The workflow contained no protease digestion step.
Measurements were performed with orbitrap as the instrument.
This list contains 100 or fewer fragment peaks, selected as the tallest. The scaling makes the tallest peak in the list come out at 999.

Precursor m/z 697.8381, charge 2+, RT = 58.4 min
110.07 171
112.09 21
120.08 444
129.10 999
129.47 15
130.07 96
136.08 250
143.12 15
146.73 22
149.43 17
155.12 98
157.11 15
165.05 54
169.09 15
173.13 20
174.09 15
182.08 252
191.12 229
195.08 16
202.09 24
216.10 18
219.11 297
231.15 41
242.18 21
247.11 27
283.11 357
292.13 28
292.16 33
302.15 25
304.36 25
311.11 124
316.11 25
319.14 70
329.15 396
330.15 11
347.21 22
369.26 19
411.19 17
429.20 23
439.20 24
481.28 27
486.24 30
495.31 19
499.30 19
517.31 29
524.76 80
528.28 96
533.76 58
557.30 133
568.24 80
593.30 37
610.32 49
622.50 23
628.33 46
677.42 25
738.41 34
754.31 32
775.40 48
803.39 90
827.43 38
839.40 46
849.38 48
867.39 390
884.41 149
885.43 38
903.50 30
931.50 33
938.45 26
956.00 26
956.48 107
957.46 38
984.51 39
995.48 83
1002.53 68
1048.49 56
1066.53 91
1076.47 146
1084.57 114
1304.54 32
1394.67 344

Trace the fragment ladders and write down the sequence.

Neutral precursor mass: 1393.662 Da, from m/z 697.8381 at charge 2+.

y series read C-terminus first; origin at water plus a proton (19.018):
y1 182.08: +163.06 = Y
y2 329.15: +147.07 = F
y4 528.28: +199.13 = a gap that may be A + K (this step gives no order)
y? 827.43: +299.15 = a gap that may be L/I + W (this step gives no order)
y? 956.48: +129.05 = E
y? 1084.57: +128.09 = K
Spacing between the final y ion and MH+: 310.10 = a gap that may be M(+15.99) + Y (this step gives no order)

Here is the b series, read from the N-terminus and starting from a proton (1.007):
b2 311.11: +310.10 = a gap that may be M(+15.99) + Y (this step gives no order)
b3 439.20: +128.09 = K
b4 568.24: +129.04 = E
b? 754.31: +186.07 = a gap that may be W, or A + D, or E + G (this step gives no order)
b? 867.39: +113.08 = L/I
b? 995.48: +128.09 = K
b? 1066.53: +71.05 = A
From the last b ion to the whole peptide (MH+ - H2O): 310.13 = a gap that may be F + Y (this step gives no order)

So far the sequence reads (310.10 Da)KE(186.07 Da)LKAFY, with masses in place of the unread parts. Read L as L or I.

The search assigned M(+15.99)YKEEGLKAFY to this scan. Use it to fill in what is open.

310.10: M(+15.99)Y, 310.099 by calculation
186.07: EG, 186.064 by calculation
Its calculated mass is 1393.659 Da, and the precursor gives 1393.662.

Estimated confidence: confident
Interpreted peaks: 182.08: y1 +Y, 329.15: y2 +F, 528.28: y4 +KA, 827.43: y7 +EGL, 956.48: y8 +E, 1084.57: y9 +K, 311.11: b2 +M(+15.99)Y, 439.20: b3 +K, 568.24: b4 +E, 754.31: b6 +EG, 867.39: b7 +L, 995.48: b8 +K, 1066.53: b9 +A, 533.76: b9++, 938.45: y8-H2O, 247.11: b2-CH4SO, 803.39: b7-CH4SO, 849.38: b7-H2O, 1002.53: b9-CH4SO, 524.76: b9-H2O++, 283.11: a2, 839.40: a7, 1394.67: p, 191.12: internal AF-CO, 219.11: internal AF, 242.18: internal LK, 292.16: internal YK, 316.11: internal EEG, 347.21: internal KAF, 429.20: internal EEGL, 120.08: imm(F), 136.08: imm(Y)